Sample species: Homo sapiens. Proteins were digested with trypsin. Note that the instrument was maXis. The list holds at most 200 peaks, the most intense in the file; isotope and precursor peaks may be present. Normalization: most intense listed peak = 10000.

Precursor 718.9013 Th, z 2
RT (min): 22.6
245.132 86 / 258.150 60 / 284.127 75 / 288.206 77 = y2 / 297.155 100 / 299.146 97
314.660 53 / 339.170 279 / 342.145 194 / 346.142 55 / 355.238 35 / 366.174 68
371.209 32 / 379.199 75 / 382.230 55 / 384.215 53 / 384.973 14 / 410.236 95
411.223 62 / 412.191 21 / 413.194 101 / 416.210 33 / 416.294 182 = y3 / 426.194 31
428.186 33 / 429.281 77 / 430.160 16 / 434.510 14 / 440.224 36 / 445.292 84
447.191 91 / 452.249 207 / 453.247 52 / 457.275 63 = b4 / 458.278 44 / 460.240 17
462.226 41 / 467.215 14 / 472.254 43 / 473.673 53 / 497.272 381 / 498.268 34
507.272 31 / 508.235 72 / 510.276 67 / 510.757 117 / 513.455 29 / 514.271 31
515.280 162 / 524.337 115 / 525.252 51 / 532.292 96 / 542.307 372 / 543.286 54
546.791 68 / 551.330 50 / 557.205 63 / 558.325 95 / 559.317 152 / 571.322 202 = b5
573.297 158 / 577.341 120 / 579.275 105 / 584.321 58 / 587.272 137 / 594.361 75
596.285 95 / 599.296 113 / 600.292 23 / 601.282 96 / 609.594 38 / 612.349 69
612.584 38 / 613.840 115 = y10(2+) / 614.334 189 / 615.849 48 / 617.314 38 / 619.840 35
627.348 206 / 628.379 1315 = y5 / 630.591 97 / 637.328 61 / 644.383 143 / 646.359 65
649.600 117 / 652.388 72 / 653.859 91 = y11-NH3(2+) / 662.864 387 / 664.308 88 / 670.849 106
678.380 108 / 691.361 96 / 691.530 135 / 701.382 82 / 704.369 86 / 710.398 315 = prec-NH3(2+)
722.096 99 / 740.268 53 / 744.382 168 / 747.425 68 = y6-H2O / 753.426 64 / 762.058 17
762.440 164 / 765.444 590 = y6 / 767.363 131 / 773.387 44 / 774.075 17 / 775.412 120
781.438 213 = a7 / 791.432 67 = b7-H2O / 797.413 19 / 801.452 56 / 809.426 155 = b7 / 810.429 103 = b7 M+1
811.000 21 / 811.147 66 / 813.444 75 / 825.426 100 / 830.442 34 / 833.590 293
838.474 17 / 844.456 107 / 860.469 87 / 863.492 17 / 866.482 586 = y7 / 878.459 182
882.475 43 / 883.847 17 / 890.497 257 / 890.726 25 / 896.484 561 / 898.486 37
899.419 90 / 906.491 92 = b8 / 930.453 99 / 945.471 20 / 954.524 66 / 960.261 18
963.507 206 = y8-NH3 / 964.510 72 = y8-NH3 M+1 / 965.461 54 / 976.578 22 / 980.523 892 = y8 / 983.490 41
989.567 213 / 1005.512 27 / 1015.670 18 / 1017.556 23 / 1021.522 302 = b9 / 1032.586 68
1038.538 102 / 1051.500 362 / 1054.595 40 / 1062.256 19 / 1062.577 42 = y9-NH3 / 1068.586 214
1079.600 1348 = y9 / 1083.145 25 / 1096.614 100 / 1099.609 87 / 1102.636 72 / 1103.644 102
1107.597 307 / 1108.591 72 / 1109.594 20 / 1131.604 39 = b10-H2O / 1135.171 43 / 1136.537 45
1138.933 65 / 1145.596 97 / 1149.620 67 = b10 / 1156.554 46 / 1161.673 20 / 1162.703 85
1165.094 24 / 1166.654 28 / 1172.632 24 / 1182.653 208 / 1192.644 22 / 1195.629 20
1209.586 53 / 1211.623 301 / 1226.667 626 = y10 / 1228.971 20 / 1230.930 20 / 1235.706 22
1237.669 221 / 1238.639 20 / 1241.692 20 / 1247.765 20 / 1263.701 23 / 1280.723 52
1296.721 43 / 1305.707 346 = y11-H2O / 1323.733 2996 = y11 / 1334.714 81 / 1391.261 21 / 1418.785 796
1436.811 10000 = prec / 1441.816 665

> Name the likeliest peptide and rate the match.
LPFVNTHPDKLR
Confidence in the match: almost certain, 99%
Next best: -

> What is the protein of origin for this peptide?
Integrin beta-2 (ITGB2, P05107), residues 177 to 188.